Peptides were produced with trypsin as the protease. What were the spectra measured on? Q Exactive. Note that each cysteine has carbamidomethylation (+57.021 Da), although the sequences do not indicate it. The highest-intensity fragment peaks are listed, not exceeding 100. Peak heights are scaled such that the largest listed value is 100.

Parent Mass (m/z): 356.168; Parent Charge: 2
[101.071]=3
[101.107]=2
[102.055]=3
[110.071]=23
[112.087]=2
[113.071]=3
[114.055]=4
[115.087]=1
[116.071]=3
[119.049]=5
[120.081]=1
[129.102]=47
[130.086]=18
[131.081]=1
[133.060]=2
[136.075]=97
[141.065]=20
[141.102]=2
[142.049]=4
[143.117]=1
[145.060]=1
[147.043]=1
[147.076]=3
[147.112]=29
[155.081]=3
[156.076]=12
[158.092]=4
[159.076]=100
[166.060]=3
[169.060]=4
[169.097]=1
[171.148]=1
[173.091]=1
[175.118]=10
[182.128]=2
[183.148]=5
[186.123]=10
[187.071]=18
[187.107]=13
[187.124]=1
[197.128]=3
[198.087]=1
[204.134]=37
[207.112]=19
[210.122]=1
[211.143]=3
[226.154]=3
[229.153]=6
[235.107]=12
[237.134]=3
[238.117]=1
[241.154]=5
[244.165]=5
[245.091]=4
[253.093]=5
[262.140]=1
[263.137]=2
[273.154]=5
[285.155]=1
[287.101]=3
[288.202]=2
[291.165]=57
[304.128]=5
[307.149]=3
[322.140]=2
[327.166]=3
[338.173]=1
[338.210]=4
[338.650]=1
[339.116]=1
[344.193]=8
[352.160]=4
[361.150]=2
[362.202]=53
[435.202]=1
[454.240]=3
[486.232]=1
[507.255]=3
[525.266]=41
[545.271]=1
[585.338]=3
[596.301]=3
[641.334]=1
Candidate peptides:
1. DAYASGK - 0.99
Calculated mass: 710.3235 Da
Matched intensity: 74%
Bond coverage: 6 of 6
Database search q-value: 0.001
Order not fixed by the main ion series: none
Marked peaks:
101.107: K immonium
129.102: y1-H2O
130.086: y1-NH3
136.075: Y immonium
145.060: SG internal
147.112: y1
159.076: a2
169.060: b2-H2O
173.091: y4-NH3^2
186.123: y2-H2O
187.071: b2
187.107: y2-NH3
204.134: y2
207.112: AY-CO internal
235.107: AY internal
263.137: y5^2
273.154: y3-H2O
291.165: y3
322.140: a3
344.193: y4-H2O
362.202: y4
507.255: y5-H2O
525.266: y5
596.301: y6